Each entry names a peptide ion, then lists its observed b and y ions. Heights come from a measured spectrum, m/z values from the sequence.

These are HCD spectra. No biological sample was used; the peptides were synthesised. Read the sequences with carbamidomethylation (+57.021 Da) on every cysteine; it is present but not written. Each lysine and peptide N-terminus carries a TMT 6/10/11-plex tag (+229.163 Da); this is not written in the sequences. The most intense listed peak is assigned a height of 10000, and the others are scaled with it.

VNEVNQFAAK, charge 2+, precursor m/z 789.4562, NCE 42
329.239	6299 = b1,
376.276	6099 = y1,
443.282	5298 = b2,
447.313	4099 = y2,
518.350	3401 = y3,
572.324	10000 = b3,
665.418	2400 = y4,
671.393	3201 = b4,
785.435	3101 = b5,
793.477	700 = y5,
907.520	1000 = y6,
913.494	2100 = b6,
1006.588	300 = y7,
1060.562	600 = b7,
1131.600	500 = b8

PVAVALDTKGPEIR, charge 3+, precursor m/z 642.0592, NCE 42
175.119	7002 = y1,
288.203	10000 = y2,
327.223	400 = b1,
426.291	4700 = b2,
464.793	400 = y6(2+),
497.328	7900 = b3,
514.298	1300 = y4,
515.316	7300 = y7(2+),
571.320	2300 = y5,
572.830	500 = y8(2+),
596.397	4700 = b4,
629.372	300 = y9(2+),
664.890	600 = y10(2+),
667.434	3799 = b5,
677.429	1000 = b9(2+),
705.940	1100 = b10(2+),
714.425	1300 = y11(2+),
749.943	1200 = y12(2+),
754.466	200 = b11(2+),
780.518	800 = b6,
799.477	400 = y13(2+),
818.987	1300 = b12(2+),
895.545	2500 = b7,
928.578	500 = y6,
996.593	300 = b8,
1029.625	1801 = y7,
1144.652	700 = y8,
1257.736	700 = y9,
1328.774	1200 = y10,
1427.842	500 = y11,
1498.879	600 = y12,
1597.948	300 = y13

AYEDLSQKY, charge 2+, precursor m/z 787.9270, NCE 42
301.207	5098 = b1,
464.271	2300 = b2,
539.339	2300 = y2,
593.313	2200 = b3,
667.398	1200 = y3,
697.390	200 = b8(2+),
708.340	10000 = b4,
754.430	1600 = y4,
821.424	1700 = b5,
867.514	1100 = y5,
908.456	1300 = b6,
982.541	400 = y6,
1036.515	700 = b7,
1111.583	400 = y7,
1274.647	300 = y8

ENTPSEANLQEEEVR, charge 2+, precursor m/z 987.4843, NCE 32
175.119	4399 = y1,
274.187	3201 = y2,
359.213	4199 = b1,
403.230	1700 = y3,
473.256	3799 = b2,
532.273	2000 = y4,
574.303	7998 = b3,
661.315	1000 = y5,
700.836	400 = y12(2+),
758.388	1000 = b5,
789.374	1000 = y6,
887.431	2800 = b6,
902.458	1200 = y7,
958.468	1801 = b7,
1016.501	1000 = y8,
1072.511	2500 = b8,
1087.538	2800 = y9,
1185.595	2000 = b9,
1216.580	600 = y10,
1303.612	800 = y11,
1313.653	1400 = b10,
1400.665	10000 = y12,
1442.696	1300 = b11,
1571.739	1000 = b12,
1615.756	2200 = y14,
1700.781	1000 = b13,
1799.850	1200 = b14

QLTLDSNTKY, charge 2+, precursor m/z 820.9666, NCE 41
358.229	10000 = b1,
471.313	4299 = b2,
539.339	1500 = y2,
572.361	2400 = b3,
640.387	900 = y3,
685.445	600 = b4,
754.430	300 = y4,
800.472	1801 = b5,
841.462	1200 = y5,
887.504	200 = b6,
956.489	300 = y6,
1001.547	200 = b7,
1069.573	100 = y7,
1102.594	200 = b8,
1170.620	200 = y8

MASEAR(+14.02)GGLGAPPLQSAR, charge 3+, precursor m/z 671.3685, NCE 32
175.119	100 = y1,
384.722	200 = y7(2+),
622.835	300 = b11(2+),
648.322	200 = b4,
671.383	10000 = y6,
682.891	500 = y14(2+),
768.436	100 = y7

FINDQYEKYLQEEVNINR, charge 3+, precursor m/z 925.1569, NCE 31
175.119	5000 = y1,
719.393	10000 = b4,
748.911	5000 = b8(2+),
830.443	5000 = b9(2+),
886.985	5000 = b10(2+),
1028.039	10000 = y14(2+),
1080.057	5000 = b13(2+),
1300.176	5000 = b17(2+)

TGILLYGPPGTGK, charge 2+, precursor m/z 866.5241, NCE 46
331.218	2500 = b1,
376.276	1700 = y1,
388.239	8599 = b2,
433.297	1801 = y2,
501.323	10000 = b3,
534.345	800 = y3,
591.366	1000 = y4,
614.407	6299 = b4,
688.419	2900 = y5,
727.492	2000 = b5,
785.472	1500 = y6,
842.493	1000 = y7,
890.555	300 = b6,
947.576	200 = b7,
1005.557	200 = y8